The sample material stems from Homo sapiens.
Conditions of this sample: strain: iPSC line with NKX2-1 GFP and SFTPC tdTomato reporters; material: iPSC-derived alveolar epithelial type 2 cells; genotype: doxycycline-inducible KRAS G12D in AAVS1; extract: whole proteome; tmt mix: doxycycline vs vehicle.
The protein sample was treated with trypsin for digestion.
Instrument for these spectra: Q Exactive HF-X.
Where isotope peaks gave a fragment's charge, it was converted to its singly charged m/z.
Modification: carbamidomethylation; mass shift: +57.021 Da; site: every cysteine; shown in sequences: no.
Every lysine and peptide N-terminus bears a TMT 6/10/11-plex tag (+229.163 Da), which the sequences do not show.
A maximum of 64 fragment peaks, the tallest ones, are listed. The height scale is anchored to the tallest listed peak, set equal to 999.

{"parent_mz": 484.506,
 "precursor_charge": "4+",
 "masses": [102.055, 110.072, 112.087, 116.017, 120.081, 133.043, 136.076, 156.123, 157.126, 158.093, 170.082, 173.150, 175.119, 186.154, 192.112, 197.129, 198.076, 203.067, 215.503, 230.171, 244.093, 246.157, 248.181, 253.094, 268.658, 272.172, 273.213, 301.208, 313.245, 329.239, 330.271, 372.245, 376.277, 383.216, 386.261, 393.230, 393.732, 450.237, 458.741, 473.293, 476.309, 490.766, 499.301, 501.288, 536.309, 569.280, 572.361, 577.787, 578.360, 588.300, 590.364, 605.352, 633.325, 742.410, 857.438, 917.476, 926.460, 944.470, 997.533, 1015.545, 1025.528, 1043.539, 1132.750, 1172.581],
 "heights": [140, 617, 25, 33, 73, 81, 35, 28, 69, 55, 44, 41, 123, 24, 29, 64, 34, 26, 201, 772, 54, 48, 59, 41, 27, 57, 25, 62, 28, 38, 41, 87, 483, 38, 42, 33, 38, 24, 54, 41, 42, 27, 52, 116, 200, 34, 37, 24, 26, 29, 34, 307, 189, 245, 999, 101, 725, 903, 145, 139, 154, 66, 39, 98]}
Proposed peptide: VFEHDSVELNCK
Confidence: confident, 99%
Modified residues: only the fixed ones; Elemental formula: C79[13C]8H137N19[15N]2O26S; Matched intensity: 75%; Bond coverage: 10 of 11; From protein: S-formylglutathione hydrolase (ESD, P10768); Location: 18-29; Order taken from the database: L9-N10
Identified fragments: 857.438 (b5) | 944.470 (b6) | 230.171 (tag ion) | 926.460 (b6-18) | 110.072 (Imm-H) | 376.277 (y1) | 605.352 (b3) | 742.410 (b4) | 536.309 (y2) | 633.325 (y3-17) | 1025.528 (b7-18) | 102.055 (Imm-E) | 1015.545 (a7) | 1172.581 (b8) | 133.043 (Imm-C(cam)) | 120.081 (Imm-F) | 1043.539 (b7) | 476.309 (b2) | 253.094 (HD internal) | 329.239 (b1) | 588.300 (y8-18^2) | 268.658 (y2^2) | 203.067 (DS internal) | 577.787 (b8-18^2)